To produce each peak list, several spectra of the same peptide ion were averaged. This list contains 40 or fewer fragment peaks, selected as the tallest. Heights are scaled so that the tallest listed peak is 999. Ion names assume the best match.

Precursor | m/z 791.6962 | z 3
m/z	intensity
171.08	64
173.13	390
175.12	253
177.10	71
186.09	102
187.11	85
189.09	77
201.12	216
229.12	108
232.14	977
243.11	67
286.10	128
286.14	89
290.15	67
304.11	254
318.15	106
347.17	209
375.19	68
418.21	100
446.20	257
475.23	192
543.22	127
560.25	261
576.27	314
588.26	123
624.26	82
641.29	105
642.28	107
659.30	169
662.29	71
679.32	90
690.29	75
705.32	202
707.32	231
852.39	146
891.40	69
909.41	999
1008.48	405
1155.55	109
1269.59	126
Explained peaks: 909.41 y9, 232.14 y2, 1008.48 y10, 576.27 y6, 560.25 internal PGYQN, 446.20 y9-H2O^2+, 304.11 b3, 175.12 y1, 707.32 internal PGYQNF, 347.17 y3, 705.32 y7, 475.23 y5, 659.30 b7, 852.39 y8, 286.10 b3-H2O, 1269.59 y12, 588.26 b6, 1155.55 y11, 642.28 b7-NH3, 318.15 internal PGY, 641.29 b7-H2O, 186.09 internal NA, 418.21 y4, 189.09 b2, 891.40 y9-H2O, 243.11 internal QN, 171.08 b2-H2O
Best hit: TSDVNAAPGYQNFVGFETGAN[Deamidated]GR
Reliability: 0.99
Elemental formula: C102H149N29O37 | Calculated monoisotopic mass: 2372.0669 Da | Share of listed intensity explained: 80% | Species: Escherichia coli | Residues the ladder does not order: T1-S2, V4-A6, P8-Q11

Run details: Derived from Escherichia coli. Fragment ions were generated by HCD.